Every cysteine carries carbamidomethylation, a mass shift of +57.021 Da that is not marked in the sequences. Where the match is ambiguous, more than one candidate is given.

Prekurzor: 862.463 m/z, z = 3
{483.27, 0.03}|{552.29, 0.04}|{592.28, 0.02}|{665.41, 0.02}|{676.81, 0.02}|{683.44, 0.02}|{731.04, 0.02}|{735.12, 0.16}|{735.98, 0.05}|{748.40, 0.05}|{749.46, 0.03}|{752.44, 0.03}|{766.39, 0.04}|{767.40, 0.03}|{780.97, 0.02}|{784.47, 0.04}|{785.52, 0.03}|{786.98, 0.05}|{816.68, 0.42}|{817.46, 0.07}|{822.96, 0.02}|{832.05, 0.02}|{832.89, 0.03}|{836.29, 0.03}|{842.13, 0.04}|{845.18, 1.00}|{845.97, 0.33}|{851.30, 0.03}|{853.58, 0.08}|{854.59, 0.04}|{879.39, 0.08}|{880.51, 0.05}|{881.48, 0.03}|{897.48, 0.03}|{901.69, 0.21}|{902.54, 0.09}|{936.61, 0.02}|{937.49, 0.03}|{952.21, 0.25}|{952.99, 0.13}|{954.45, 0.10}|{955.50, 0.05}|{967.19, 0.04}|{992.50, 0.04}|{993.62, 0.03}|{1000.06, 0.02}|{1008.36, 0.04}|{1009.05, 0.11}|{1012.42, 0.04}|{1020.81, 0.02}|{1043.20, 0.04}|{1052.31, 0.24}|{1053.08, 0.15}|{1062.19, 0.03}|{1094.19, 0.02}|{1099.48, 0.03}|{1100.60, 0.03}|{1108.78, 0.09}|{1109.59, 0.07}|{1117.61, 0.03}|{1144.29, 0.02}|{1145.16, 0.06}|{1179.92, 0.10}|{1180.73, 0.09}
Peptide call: NIAAISLTIGYPTAASAPHSIANGFK
Posterior probability: 90%
Other candidates: -
Mods: none | Elemental formula: C117H185N31O35 | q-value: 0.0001 | Measured neutral mass: 2584.367 Da
Peak assignments:
* 483.27 = b5
* 552.29 = b6-H2O
* 665.41 = b7-H2O
* 683.44 = b7
* 735.12 = y15++
* 784.47 = b8
* 816.68 = y16++
* 845.18 = y17++
* 879.39 = b9-H2O
* 897.48 = b9
* 901.69 = y18++
* 952.21 = y19++
* 954.45 = b10
* 955.50 = b10 isotope
* 1052.31 = y21++ or b22-H2O++
* 1108.78 = y22++
* 1117.61 = b11
* 1179.92 = y24++

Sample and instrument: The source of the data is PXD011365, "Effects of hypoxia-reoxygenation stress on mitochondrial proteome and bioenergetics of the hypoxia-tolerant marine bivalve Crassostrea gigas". Sample organism: Magallana gigas. Sample conditions: material: gill mitochondria; extract: phosphoprotein-enriched mitochondrial proteins. The protein sample was treated with trypsin for digestion. Low-resolution MS/MS; allow 0.5 m/z on fragment masses.